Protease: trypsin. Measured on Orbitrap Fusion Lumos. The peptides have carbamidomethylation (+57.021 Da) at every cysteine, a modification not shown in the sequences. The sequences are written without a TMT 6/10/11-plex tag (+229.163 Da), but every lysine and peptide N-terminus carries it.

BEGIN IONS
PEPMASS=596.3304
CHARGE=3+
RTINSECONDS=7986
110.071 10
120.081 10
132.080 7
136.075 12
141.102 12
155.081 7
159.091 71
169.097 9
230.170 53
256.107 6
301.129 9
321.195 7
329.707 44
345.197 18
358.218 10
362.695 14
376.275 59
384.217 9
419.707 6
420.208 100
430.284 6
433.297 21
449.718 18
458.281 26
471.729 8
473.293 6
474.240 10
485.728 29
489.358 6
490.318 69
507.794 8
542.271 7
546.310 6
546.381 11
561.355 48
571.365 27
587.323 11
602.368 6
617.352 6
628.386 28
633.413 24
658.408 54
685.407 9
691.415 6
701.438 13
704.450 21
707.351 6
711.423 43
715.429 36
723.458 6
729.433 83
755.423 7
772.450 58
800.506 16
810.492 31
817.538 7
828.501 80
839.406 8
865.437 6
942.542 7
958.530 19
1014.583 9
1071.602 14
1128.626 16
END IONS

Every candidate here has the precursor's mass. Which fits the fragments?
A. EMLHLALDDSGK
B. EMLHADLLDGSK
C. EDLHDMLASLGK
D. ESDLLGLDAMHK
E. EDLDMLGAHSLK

EDLHDMLASLGK (C). Matched b and y ions stand at 2 for A, 1 for B, 13 for C, 1 for D and 4 for E.

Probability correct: 0.98
Fragment matches: 376.28 -> y1, 433.30 -> y2, 546.38 -> y3, 633.41 -> y4, 704.45 -> y5, 817.54 -> y6, 474.24 -> b2, 587.32 -> b3, 362.70 -> b4++, 839.41 -> b5, 420.21 -> b5++, 485.73 -> b6++, 542.27 -> b7++, 800.51 -> y6-NH3, 110.07 -> immonium H, 230.17 -> tag ion
Probably co-isolated: DLLGTVWGGPANK/3 at m/z 596.01, with 458.28 -> b2, 490.32 -> y2, 561.36 -> y3, 571.37 -> b3, 628.39 -> b4, 658.41 -> y4, 715.43 -> y5, 729.43 -> b5, 772.45 -> y6, 828.50 -> b6, 958.53 -> y7, 1014.58 -> b7, 1071.60 -> b8, 1128.63 -> b9